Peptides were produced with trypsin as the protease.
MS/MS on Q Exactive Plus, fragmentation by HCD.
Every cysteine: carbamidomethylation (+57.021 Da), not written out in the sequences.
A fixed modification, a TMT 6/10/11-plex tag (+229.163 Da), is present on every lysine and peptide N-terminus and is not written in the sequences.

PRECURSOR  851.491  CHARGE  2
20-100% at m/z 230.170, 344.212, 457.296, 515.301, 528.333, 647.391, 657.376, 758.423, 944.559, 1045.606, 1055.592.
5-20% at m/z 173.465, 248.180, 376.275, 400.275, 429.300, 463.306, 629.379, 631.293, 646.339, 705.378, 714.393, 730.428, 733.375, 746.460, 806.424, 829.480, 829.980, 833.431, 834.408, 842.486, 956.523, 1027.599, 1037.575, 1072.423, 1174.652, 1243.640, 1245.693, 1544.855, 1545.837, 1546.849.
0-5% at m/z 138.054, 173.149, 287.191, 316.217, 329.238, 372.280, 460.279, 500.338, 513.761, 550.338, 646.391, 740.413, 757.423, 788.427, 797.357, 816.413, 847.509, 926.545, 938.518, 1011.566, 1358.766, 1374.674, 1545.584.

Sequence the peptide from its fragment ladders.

The precursor has m/z 851.491 and charge 2+, which gives a neutral mass of 1700.967 Da.

y series from the C-terminal end, starting value H2O + H+ (19.018):
y1 376.275: +357.257 = K(+229.16)
y2 463.306: +87.031 = S
y3 550.338: +87.032 = S
y4 647.391: +97.053 = P
y5 746.460: +99.069 = V
y6 847.509: +101.049 = T
y7 944.559: +97.050 = P
y8 1045.606: +101.047 = T
y9 1174.652: +129.046 = E
y10 1245.693: +71.041 = A
y11 1358.766: +113.073 = L/I
From the last y ion up to MH+: 343.21 = N with the terminal +229.16

b series, N-terminal end first, starting from the mass of a proton (1.007):
b1 344.212: +343.205 = N with the terminal +229.16
b2 457.296: +113.084 = L/I
b3 528.333: +71.037 = A
b4 657.376: +129.043 = E
b5 758.423: +101.047 = T
b7 956.523: +198.100 = perhaps P + T (order unknown)
b8 1055.592: +99.069 = V

The spectrum is assigned to NLAETPTVPSSK, calculated mass 1700.971 Da. The mass differences alone cannot distinguish L from I.

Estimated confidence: near certain, 99%
Identified fragments: 230.170 intact tag, 316.217 a1, 344.212 b1, 376.275 y1, 429.300 a2, 457.296 b2, 463.306 y2, 500.338 a3, 528.333 b3, 550.338 y3, 629.379 y4-18, 647.391 y4, 657.376 b4, 730.428 a5, 740.413 b5-18, 746.460 y5, 758.423 b5, 842.486 p-18^2, 847.509 y6, 926.545 y7-18, 938.518 b7-18, 944.559 y7, 956.523 b7, 1027.599 y8-18, 1037.575 b8-18, 1045.606 y8, 1055.592 b8, 1174.652 y9, 1245.693 y10, 1358.766 y11